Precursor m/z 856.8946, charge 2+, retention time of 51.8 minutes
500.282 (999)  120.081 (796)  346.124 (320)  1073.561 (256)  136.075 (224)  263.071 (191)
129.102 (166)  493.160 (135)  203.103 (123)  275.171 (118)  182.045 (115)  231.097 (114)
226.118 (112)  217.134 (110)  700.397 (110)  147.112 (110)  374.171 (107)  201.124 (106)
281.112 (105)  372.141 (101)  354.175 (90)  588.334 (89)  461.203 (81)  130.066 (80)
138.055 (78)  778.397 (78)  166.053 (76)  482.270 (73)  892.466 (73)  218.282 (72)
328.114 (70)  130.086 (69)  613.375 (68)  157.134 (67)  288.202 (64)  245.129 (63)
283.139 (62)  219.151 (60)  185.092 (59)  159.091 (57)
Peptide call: TEDM[+15.9949]FPFESLPQGAK
Match probability: 0.99
Molecular formula: C76H113N17O26S
Error: -1.0 ppm
Matched intensity: 74%
Bonds covered: 8 of 14
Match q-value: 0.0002
Explained peaks: imm F 120.081; y1-H2O+ 129.102; y1-NH3+ 130.086; y1+ 147.112; y2-NH3+ 201.124; a2+ 203.103; internal FP-CO 217.134; internal PQ 226.118; b2+ 231.097; internal FP 245.129; internal DM[+15.9949] 263.071; y3+ 275.171; internal PQG 283.139; b3-H2O+ 328.114; b3+ 346.124; internal PQGA 354.175; internal PFE 374.171; internal PFES 461.203; b4+ 493.160; y5+ 500.282; y7+ 700.397; y10+ 1073.561

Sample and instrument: The sample: material: conidial surface peptides (trypsin shaving); medium: potato dextrose agar. Proteins were digested with trypsin. Analysis was carried out on Q Exactive HF.